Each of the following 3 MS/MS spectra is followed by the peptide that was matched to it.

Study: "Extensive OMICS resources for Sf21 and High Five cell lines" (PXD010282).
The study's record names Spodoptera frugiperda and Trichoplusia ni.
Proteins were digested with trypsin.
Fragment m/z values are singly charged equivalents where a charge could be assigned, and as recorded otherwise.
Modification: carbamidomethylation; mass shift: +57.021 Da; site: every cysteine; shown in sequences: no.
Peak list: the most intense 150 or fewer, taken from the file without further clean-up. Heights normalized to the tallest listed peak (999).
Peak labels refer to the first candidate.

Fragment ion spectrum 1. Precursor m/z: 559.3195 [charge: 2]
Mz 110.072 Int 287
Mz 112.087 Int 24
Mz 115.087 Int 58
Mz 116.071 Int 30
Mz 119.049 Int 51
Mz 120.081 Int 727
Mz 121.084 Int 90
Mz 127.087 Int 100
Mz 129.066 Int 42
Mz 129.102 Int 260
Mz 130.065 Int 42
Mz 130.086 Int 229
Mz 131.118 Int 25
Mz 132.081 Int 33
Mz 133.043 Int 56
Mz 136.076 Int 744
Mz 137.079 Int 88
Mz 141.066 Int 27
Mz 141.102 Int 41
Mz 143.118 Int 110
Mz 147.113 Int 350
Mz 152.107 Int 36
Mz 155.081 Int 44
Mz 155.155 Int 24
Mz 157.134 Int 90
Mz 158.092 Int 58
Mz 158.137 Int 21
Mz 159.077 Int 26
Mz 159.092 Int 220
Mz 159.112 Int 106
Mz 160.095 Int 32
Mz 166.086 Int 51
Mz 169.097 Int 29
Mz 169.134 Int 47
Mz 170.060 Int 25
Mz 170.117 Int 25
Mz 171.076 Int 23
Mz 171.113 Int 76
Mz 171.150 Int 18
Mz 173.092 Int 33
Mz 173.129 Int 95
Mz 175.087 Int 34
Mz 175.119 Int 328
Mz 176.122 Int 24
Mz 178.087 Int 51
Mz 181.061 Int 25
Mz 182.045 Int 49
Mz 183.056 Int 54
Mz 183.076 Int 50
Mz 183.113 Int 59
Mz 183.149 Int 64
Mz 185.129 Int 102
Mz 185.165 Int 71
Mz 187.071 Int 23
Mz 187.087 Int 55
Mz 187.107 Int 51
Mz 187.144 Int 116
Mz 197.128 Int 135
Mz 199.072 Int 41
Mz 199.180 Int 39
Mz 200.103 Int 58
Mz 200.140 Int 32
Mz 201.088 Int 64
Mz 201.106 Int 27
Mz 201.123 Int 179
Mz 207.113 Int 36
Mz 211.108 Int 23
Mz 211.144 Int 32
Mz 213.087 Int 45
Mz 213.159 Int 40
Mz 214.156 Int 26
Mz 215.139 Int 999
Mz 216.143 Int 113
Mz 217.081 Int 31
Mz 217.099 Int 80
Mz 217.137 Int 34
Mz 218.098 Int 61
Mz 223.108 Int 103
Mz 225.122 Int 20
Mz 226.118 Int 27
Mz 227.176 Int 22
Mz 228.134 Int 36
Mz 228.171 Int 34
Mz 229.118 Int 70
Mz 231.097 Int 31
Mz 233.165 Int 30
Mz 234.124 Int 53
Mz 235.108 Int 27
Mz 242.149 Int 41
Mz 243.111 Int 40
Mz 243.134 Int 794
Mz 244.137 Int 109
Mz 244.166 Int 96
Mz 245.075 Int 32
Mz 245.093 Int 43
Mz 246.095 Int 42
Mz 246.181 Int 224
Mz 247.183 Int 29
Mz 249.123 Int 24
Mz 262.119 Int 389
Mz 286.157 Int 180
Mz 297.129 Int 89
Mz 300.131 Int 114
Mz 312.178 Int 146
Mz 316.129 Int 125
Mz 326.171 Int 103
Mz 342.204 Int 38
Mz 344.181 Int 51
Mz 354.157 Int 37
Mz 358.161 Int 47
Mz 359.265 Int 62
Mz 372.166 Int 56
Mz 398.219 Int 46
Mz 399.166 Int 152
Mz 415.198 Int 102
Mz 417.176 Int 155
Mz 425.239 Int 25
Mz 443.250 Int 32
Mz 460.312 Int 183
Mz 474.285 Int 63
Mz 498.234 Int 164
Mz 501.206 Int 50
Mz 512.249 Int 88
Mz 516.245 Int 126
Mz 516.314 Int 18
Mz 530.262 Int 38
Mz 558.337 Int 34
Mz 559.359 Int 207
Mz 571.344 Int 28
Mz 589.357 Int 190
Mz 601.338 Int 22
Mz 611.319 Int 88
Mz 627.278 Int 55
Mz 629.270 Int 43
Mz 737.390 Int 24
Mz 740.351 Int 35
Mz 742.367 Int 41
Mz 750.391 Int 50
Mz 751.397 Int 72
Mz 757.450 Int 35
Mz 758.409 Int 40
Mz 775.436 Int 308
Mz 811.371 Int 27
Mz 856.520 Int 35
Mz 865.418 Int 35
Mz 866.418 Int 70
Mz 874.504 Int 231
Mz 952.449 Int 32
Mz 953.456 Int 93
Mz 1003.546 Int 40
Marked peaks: 129.102 is y1-H2O | 130.086 is y1-NH3 | 147.113 is y1 | 159.092 is immonium W | 160.095 is immonium W M+1 | 215.139 is a2 | 216.143 is a2 M+1 | 225.122 is b2-H2O | 228.171 is y2-H2O | 243.134 is b2 | 244.137 is b2 M+1 | 246.181 is y2 | 247.183 is y2 M+1 | 326.171 is internal-ETI-H2O | 342.204 is b3 | 344.181 is internal-ETI | 359.265 is y3 | 399.166 is internal-WET-H2O | 415.198 is internal-EVW | 417.176 is internal-WET | 443.250 is internal-ETIV | 460.312 is y4 | 516.245 is internal-VWET | 530.262 is internal-WETI | 571.344 is y5-H2O | 589.357 is y5 | 758.409 is y6-NH3 | 775.436 is y6 | 874.504 is y7 | 1003.546 is y8
Match: LEVWETIVK as its M+1 isotope 99%
Theoretical neutral mass: 1115.6227 Da; Explained intensity: 37%; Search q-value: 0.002; Stretches of unproven order: none

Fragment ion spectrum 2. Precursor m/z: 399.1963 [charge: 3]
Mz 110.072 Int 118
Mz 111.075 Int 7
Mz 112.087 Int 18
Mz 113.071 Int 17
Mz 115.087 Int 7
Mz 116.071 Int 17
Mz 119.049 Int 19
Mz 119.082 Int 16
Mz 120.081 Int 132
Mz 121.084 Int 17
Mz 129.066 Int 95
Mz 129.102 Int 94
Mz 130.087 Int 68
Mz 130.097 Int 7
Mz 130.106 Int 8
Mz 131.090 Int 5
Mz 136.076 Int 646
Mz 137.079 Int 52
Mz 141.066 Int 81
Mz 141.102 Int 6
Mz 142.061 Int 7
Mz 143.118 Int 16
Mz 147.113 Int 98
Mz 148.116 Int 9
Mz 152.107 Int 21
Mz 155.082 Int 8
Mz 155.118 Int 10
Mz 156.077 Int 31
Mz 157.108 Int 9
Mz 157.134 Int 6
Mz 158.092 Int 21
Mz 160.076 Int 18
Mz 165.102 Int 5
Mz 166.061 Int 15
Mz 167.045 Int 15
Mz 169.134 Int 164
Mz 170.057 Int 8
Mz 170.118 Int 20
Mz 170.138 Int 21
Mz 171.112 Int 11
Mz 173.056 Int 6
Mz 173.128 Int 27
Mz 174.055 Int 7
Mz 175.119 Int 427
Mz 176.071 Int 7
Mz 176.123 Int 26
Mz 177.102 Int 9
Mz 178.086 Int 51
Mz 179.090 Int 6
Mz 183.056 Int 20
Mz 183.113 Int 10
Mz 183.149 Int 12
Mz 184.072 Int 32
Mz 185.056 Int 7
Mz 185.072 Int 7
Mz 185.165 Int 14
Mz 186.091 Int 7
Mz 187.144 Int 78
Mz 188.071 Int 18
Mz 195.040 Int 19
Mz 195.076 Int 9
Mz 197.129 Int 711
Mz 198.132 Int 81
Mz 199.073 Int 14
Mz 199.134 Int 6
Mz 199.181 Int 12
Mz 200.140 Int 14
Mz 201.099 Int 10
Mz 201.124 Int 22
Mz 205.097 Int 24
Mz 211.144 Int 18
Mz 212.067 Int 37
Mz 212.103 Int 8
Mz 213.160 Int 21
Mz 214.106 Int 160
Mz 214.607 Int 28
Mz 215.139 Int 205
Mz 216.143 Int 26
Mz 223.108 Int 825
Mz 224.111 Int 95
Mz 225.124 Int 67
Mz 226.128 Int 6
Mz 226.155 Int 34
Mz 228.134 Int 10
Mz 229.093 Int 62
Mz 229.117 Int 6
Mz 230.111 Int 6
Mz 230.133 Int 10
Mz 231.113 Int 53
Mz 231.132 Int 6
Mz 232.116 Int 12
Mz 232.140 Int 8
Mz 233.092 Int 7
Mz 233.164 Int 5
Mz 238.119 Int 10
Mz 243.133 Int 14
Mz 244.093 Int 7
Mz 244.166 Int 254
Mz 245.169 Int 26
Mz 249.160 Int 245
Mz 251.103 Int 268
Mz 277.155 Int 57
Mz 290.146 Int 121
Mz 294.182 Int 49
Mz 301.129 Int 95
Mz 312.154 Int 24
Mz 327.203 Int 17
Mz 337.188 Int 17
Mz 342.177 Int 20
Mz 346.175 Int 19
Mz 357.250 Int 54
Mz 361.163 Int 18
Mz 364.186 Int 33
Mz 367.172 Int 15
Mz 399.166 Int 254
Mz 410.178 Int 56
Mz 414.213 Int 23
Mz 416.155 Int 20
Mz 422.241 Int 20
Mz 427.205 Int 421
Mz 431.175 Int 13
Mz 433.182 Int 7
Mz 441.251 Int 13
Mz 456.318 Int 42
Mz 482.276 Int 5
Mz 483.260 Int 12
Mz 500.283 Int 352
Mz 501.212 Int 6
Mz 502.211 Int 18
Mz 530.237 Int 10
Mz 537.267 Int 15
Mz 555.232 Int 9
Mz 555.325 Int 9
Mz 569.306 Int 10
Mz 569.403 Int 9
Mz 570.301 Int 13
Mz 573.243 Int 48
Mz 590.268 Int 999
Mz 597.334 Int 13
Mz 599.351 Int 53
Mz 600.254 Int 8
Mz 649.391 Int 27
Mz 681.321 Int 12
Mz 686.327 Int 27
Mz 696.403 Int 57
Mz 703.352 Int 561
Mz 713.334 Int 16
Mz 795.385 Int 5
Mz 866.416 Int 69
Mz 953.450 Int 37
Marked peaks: 110.072 is immonium H | 111.075 is immonium H M+1 | 112.087 is immonium R-NH3 | 136.076 is immonium Y | 137.079 is immonium Y M+1 | 157.108 is y1-H2O | 158.092 is y1-NH3 | 173.128 is internal-LS-CO | 175.119 is y1 | 176.123 is y1 M+1 | 183.113 is internal-LS-H2O | 201.124 is internal-LS | 214.106 is y3 2+ | 214.607 is y3 2+ M+1 | 215.139 is a2 | 216.143 is a2 M+1 | 223.108 is internal-SY-CO | 224.111 is internal-SY-CO M+1 | 225.124 is b2-H2O | 226.128 is b2-H2O M+1 | 233.092 is internal-SY-H2O | 243.133 is b2 | 249.160 is internal-YI-CO | 251.103 is internal-SY | 277.155 is internal-YI | 290.146 is y2 | 301.129 is internal-YH | 312.154 is b3-H2O | 346.175 is internal-LSY-H2O | 364.186 is internal-LSY | 410.178 is y3-NH3 | 414.213 is internal-IYH | 416.155 is internal-YHD | 427.205 is y3 | 573.243 is y4-NH3 | 590.268 is y4 | 686.327 is y5-NH3 | 703.352 is y5 | 866.416 is y6 | 953.450 is y7
Match: ELSYIYHDR 99%
Theoretical neutral mass: 1194.5669 Da; Explained intensity: 59%; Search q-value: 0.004; Stretches of unproven order: E1-L2

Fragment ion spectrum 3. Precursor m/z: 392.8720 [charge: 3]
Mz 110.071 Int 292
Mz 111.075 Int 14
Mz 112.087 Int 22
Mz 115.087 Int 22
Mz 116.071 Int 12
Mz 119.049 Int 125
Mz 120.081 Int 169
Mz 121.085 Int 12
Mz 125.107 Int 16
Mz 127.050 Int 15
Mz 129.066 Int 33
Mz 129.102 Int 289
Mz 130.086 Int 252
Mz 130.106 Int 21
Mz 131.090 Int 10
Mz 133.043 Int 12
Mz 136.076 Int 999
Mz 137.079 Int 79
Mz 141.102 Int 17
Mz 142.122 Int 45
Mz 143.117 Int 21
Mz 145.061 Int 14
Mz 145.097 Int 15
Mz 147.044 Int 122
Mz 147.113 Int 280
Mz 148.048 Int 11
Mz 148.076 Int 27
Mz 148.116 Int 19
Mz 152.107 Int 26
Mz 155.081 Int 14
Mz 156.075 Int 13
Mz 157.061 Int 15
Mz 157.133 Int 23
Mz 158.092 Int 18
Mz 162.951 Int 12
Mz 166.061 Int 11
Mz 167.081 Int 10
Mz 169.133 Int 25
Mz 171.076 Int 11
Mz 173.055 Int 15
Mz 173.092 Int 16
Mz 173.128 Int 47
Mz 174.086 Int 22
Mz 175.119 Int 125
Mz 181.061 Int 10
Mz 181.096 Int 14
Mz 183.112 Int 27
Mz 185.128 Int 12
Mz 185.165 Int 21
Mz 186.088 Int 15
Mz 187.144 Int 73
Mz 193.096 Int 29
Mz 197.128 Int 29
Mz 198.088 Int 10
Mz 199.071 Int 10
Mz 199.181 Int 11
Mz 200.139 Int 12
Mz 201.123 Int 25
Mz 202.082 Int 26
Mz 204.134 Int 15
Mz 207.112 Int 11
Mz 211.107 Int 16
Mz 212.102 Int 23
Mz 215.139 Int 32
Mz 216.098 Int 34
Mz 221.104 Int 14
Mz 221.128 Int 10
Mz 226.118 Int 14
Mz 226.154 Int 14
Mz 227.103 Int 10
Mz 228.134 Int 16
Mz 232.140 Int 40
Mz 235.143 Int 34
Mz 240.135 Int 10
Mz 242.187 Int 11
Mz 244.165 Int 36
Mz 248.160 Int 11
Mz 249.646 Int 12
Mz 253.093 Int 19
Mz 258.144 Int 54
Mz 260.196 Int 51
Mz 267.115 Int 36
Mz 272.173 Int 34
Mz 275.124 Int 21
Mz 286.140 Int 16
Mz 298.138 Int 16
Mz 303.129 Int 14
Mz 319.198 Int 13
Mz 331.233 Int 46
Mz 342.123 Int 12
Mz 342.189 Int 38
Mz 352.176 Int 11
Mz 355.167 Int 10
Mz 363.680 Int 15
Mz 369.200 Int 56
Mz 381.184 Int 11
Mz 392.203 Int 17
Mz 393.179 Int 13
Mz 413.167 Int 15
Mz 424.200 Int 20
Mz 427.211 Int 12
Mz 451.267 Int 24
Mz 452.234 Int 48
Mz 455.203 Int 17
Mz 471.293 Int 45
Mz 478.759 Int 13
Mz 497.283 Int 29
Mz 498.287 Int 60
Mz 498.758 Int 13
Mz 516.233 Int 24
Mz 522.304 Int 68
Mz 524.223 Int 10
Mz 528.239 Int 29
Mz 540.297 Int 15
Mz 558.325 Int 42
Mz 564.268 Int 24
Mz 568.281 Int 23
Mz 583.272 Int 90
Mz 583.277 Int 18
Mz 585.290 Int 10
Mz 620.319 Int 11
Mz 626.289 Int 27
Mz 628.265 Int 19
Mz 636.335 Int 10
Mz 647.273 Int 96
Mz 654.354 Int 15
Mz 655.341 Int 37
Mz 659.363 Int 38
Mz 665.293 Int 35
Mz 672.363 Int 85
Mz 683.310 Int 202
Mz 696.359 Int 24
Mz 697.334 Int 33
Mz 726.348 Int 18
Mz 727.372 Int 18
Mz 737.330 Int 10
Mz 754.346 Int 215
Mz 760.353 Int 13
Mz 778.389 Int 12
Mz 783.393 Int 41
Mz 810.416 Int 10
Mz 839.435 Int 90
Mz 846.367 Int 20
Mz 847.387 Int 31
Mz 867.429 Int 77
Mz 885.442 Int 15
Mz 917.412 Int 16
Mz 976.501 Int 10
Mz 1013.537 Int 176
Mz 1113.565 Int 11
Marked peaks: 112.087 is immonium R-NH3 | 129.102 is y1-H2O | 130.086 is y1-NH3 | 130.106 is y1-H2O M+1 | 131.090 is y1-NH3 M+1 | 136.076 is immonium Y | 137.079 is immonium Y M+1 | 147.113 is y1 | 148.116 is y1 M+1 | 193.096 is a2 | 242.187 is y2-H2O | 260.196 is y2 | 331.233 is y3 | 342.189 is internal-GQR | 413.167 is internal-PEN[Deamidated]A | 478.759 is y8 2+ | 498.758 is y9-NH3 2+ | 846.367 is b7 | 917.412 is b8 | 1013.537 is y9
Match: YGQRPEN[Deamidated]ALK 95%
Theoretical neutral mass: 1175.5935 Da; Explained intensity: 36%; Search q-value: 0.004; Stretches of unproven order: Q3-N7